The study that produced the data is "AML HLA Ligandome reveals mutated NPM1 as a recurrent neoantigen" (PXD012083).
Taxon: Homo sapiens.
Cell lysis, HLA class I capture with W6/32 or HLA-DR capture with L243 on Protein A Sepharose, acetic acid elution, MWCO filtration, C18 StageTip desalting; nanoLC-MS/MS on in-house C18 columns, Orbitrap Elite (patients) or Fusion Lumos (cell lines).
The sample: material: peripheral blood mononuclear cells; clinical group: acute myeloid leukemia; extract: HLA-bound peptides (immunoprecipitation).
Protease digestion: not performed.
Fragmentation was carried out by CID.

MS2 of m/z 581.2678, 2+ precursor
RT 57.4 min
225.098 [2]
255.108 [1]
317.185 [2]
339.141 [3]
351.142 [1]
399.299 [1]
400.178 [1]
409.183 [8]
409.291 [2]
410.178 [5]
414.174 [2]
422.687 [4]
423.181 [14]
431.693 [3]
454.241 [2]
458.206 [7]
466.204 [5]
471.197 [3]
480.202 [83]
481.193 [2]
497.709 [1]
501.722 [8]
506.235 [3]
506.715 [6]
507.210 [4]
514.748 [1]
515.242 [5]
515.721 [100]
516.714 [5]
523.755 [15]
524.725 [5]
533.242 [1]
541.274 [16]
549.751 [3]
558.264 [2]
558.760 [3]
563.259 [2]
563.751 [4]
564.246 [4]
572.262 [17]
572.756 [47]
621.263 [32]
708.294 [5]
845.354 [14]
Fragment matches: 317.185 = y3, 454.241 = y4, 541.274 = y5, 523.755 = y9++, 506.235 = b4, 621.263 = b5, 708.294 = b6, 845.354 = b7, 423.181 = b7++, 480.202 = b8++, 515.721 = b9++, 514.748 = y9-H2O++, 515.242 = y9-NH3++, 255.108 = b2-NH3, 414.174 = b7-H2O++, 471.197 = b8-H2O++, 506.715 = b9-H2O++, 507.210 = b9-NH3++, 572.262 = p-H2O++, 572.756 = p-NH3++, 225.098 = SH internal, 339.141 = SHN internal, 410.178 = SHNA internal
What it could be:
1. DRFSDSHNAL | almost certain
Elemental formula: C48H72N16O18
Calculated mass: 1160.5210 Da
Mass error: -0.0 ppm
Matched intensity: 84%
Cleavages seen: 7 of 9
Source protein: Nuclear pore membrane glycoprotein 210 (NUP210, Q8TEM1)
Position in protein: 168-177
Neutral mass: 1160.521 Da